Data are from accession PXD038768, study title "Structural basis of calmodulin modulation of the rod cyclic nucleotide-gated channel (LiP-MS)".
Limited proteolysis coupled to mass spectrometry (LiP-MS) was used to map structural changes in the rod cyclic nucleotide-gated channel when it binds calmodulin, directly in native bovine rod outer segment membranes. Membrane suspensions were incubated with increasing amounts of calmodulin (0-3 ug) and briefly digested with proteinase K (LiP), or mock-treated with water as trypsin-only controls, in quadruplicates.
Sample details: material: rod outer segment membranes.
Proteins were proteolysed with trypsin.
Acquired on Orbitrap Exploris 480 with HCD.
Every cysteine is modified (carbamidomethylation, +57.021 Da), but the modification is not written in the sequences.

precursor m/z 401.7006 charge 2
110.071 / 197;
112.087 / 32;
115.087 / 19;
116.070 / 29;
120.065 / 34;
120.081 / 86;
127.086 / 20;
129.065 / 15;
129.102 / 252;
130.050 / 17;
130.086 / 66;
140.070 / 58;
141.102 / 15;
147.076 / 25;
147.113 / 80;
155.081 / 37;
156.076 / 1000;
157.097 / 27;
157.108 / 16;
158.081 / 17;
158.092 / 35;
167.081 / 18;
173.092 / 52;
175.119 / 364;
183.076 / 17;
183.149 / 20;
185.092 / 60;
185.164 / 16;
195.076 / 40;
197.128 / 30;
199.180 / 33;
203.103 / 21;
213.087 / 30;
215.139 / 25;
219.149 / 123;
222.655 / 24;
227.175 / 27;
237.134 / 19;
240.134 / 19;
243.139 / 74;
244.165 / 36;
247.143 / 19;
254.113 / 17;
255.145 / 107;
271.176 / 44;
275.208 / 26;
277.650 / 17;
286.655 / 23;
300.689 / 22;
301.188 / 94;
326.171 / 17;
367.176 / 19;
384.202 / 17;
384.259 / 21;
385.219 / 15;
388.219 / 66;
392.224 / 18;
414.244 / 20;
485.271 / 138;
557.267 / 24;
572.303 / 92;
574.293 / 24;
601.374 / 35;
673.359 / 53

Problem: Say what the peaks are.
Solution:
147.113: y1
244.165: y2
301.188: y3
388.219: y4
485.271: y5
243.139: y5^2
572.303: y6
286.655: y6^2
129.102: y1-18
130.086: y1-17
277.650: y6-18^2
213.087: b2-18
203.103: a2

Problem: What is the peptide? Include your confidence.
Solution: ETSPSGPK (firm, 99%)

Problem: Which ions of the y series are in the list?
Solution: y1, y2, y3, y4, y5 and y6.

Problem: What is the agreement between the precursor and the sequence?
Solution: The calculated m/z is 401.7007, so the error is -0.2 ppm.

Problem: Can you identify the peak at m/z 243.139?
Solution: The identity of the m/z 243.139 peak is y5^2: the last 5 residues (PSGPK), charge 2+.